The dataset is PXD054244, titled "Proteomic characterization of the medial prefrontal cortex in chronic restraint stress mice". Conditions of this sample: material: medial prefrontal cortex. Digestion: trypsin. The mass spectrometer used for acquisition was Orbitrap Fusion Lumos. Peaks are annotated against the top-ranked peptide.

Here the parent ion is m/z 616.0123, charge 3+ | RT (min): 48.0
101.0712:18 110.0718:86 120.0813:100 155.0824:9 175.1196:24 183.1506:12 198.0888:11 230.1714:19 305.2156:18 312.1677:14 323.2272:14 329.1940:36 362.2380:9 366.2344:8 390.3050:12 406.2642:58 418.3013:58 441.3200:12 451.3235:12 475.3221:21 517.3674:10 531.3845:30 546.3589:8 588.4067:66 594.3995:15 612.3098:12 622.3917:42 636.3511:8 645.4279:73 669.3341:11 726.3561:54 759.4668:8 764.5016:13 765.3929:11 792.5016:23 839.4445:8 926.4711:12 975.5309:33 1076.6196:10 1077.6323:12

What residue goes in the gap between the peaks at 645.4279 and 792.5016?
Subtraction gives 147.0737, which matches the residue mass of phenylalanine (F) (147.0684).

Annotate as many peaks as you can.
y1 +R at 175.1196; y3 +PG at 329.1940; y6 +PGE at 612.3098; y7 +G at 669.3341; y8 +G at 726.3561; y9 +L at 839.4445; y10 +S at 926.4711; b1 +(+304.21)-L at 418.3013; b2 +L at 531.3845; b3 +G at 588.4067; b4 +G at 645.4279; b5 +F at 792.5016; y3-NH3 at 312.1677; a1 at 390.3050; a5 at 764.5016; GP internal at 155.0824; immonium Q at 101.0712; immonium F at 120.0813; tag ion at 305.2156

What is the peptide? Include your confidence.
(+304.21)-LLGGFQSLGGPGEPGR (high, 99%)
Looks chimeric with: (+304.21)-LGFHLPLEVAYQR, charge 3, m/z 616.36; its peaks: b2 at 475.3221; b3 at 622.3917; y5 at 636.3511; y6 at 765.3929; y8 at 975.5309